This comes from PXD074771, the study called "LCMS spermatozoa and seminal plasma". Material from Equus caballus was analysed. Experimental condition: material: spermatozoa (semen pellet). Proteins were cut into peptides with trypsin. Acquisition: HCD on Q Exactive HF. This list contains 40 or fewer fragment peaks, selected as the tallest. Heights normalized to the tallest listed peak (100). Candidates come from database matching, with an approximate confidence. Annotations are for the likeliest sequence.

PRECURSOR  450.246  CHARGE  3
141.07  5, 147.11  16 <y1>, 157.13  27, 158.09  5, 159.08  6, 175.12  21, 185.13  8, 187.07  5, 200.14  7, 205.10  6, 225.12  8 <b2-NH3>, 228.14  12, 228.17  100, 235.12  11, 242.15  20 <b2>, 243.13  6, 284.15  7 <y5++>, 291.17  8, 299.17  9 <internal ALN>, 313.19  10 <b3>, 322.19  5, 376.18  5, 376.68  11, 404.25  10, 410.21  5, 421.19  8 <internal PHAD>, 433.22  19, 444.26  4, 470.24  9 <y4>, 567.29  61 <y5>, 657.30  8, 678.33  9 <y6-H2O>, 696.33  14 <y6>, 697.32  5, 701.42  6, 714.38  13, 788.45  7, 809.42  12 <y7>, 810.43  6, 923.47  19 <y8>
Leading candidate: LQALNLEPHADK
Assignment confidence: high
Intensity explained: 38%
Protein's organism: Equus caballus
Measured neutral mass: 1347.716 Da
Residues whose order the peaks leave open: L1-Q2, H9-D11